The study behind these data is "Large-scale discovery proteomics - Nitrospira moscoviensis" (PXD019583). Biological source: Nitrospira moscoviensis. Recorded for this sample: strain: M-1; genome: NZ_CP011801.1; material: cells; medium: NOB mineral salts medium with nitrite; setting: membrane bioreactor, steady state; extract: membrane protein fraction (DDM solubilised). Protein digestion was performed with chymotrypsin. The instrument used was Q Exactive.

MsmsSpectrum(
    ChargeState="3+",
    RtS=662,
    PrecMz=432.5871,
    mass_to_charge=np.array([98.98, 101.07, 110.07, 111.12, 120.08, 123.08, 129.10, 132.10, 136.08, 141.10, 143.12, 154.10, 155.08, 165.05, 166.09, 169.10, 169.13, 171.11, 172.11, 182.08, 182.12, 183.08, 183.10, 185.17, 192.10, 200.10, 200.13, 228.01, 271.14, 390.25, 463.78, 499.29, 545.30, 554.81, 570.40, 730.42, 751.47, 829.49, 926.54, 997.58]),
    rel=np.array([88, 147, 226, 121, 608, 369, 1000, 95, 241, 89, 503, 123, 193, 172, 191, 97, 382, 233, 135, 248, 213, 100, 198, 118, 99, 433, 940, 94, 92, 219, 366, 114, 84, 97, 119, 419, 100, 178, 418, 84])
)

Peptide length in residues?
13 residues long.

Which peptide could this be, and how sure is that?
{"VAQAPVGKDRAAL": "firm"}

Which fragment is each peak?
132.10: y1
545.30: y5
730.42: y7
829.49: y8
926.54: y9
463.78: y9^2
997.58: y10
499.29: y10^2
171.11: b2
554.81: y11-NH3^2
143.12: a2
271.14: int. AQA
101.07: imm(Q)